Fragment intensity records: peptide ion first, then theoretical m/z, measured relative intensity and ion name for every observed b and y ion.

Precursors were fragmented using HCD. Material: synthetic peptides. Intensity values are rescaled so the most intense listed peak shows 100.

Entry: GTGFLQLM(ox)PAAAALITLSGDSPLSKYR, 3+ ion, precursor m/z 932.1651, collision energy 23
159.08 (1) b2,
175.12 (2) y1,
338.18 (2) y2,
363.17 (18) b4,
425.74 (7) y7++,
466.28 (1) y3,
476.25 (28) b5,
483.26 (1) y8++,
511.77 (1) y9++,
553.31 (1) y4,
555.28 (2) y10++,
604.31 (18) b6,
611.82 (2) y11++,
662.35 (4) y12++,
717.39 (19) b7,
718.89 (2) y13++,
763.45 (2) y6,
775.43 (2) y14++,
810.95 (1) y15++,
850.48 (4) y7,
864.43 (23) b8,
881.99 (3) y17++,
917.51 (4) y18++,
966.03 (100) y19++,
1022.53 (6) y9,
1039.55 (58) y20++,
1096.09 (50) y21++,
1109.56 (7) y10,
1160.12 (42) y22++,
1174.59 (1) b12,
1216.66 (16) y23++,
1222.64 (2) y11,
1245.63 (2) b13,
1323.69 (3) y12,
1358.71 (1) b14,
1436.77 (1) y13

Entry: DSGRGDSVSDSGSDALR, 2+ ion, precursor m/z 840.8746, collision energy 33
175.12 (16) y1,
203.07 (1) b2,
288.20 (2) y2,
359.24 (35) y3,
416.19 (5) b4,
473.21 (3) b5,
474.27 (1) y4,
588.24 (22) b6,
618.32 (2) y6,
661.76 (2) b14++,
675.27 (1) b7,
697.28 (2) b15++,
705.35 (44) y7,
711.33 (1) y14++,
739.85 (3) y15++,
774.34 (8) b8,
783.36 (100) y16++,
820.38 (6) y8,
861.37 (7) b9,
907.41 (10) y9,
976.40 (33) b10,
1006.48 (5) y10,
1063.43 (2) b11,
1093.51 (20) y11,
1120.45 (1) b12,
1207.48 (4) b13,
1208.54 (2) y12,
1265.56 (9) y13,
1322.51 (23) b14,
1393.55 (3) b15,
1506.63 (4) b16

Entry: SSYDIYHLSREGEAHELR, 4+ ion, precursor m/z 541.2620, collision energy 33
175.07 (25) b2,
175.12 (14) y1,
277.66 (7) y4++,
288.20 (35) y2,
313.17 (8) y5++,
338.13 (2) b3,
395.20 (1) y10+++,
406.21 (3) y7++,
417.25 (9) y3,
432.89 (4) y11+++,
451.21 (2) b11+++,
453.16 (6) b4,
478.58 (51) y12+++,
532.93 (60) y13+++,
548.78 (3) y9++,
554.30 (11) y4,
570.63 (39) y14+++,
592.29 (38) y10++,
608.97 (86) y15+++,
625.34 (7) y5,
648.84 (81) y11++,
663.33 (85) y16+++,
692.34 (24) y17+++,
704.83 (3) b12++,
717.37 (98) y12++,
754.38 (4) y6,
769.35 (7) b13++,
798.90 (100) y13++,
811.41 (4) y7,
855.44 (23) y14++,
912.95 (30) y15++,
940.45 (2) y8

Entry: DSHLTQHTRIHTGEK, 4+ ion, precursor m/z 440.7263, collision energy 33
147.11 (100) y1,
203.07 (9) b2,
276.16 (14) y2,
333.18 (39) y3,
340.13 (78) b3,
360.20 (33) y9+++,
397.21 (8) b10+++,
410.19 (10) b7++,
434.22 (66) y4,
436.57 (19) y11+++,
442.89 (15) b11+++,
453.21 (31) b4,
471.26 (86) y8++,
474.26 (19) y12+++,
519.95 (48) y13+++,
538.60 (31) b14+++,
538.77 (11) b9++,
539.79 (85) y9++,
554.26 (34) b5,
571.28 (33) y5,
595.31 (30) b10++,
603.82 (22) y10++,
654.34 (44) y11++,
682.32 (12) b6,
710.89 (21) y12++

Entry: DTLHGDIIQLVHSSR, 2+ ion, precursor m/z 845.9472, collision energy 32
175.12 (7) y1,
217.08 (9) b2,
262.15 (5) y2,
330.17 (2) b3,
349.18 (18) y3,
467.22 (26) b4,
486.24 (36) y4,
524.25 (8) b5,
585.31 (17) y5,
612.84 (4) y11++,
639.27 (25) b6,
681.37 (100) y12++,
698.39 (15) y6,
737.91 (12) y13++,
752.36 (15) b7,
788.43 (11) y14++,
826.45 (28) y7,
865.44 (11) b8,
939.54 (33) y8,
993.50 (8) b9,
1052.62 (22) y9,
1106.58 (6) b10,
1167.65 (20) y10,
1205.65 (8) b11,
1224.67 (93) y11,
1342.71 (2) b12,
1361.73 (21) y12

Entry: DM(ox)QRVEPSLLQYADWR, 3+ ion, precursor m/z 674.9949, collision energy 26
175.12 (5) y1,
263.07 (1) b2,
355.67 (4) y5++,
361.20 (60) y2,
388.17 (6) b6++,
419.70 (7) y6++,
436.70 (8) b7++,
476.23 (22) y3,
476.24 (22) y7++,
480.22 (20) b8++,
536.76 (49) b9++,
547.26 (40) y4,
593.30 (30) b10++,
624.82 (14) y10++,
646.30 (7) b5,
657.33 (14) b11++,
710.33 (100) y5,
738.86 (9) b12++,
775.34 (44) b6,
838.38 (97) y6,
880.96 (1) y14++,
951.47 (40) y7,
959.43 (31) b8,
1064.55 (3) y8,
1072.51 (76) b9,
1151.58 (4) y9,
1185.59 (24) b10,
1248.64 (4) y10,
1313.65 (4) b11

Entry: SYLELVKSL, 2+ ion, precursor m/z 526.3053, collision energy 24
132.10 (10) y1,
219.13 (34) y2,
251.10 (100) b2,
344.72 (1) y6++,
347.23 (37) y3,
364.19 (34) b3,
401.26 (38) y7++,
417.24 (2) b7++,
446.30 (32) y4,
460.76 (3) b8++,
482.79 (6) y8++,
493.23 (22) b4,
559.38 (44) y5,
606.31 (17) b5,
688.42 (71) y6,
705.38 (19) b6,
801.51 (87) y7,
833.48 (3) b7,
920.51 (10) b8,
964.57 (1) y8

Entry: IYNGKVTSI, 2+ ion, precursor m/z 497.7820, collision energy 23
132.10 (6) y1,
219.13 (10) y2,
277.15 (41) b2,
320.18 (2) y3,
359.71 (1) y7++,
388.72 (1) b7++,
391.20 (5) b3,
419.25 (1) y4,
432.23 (3) b8++,
441.24 (8) y8++,
448.22 (1) b4,
547.34 (2) y5,
576.31 (1) b5,
604.37 (17) y6,
675.38 (3) b6,
718.41 (100) y7,
776.43 (7) b7,
863.46 (8) b8,
881.47 (31) y8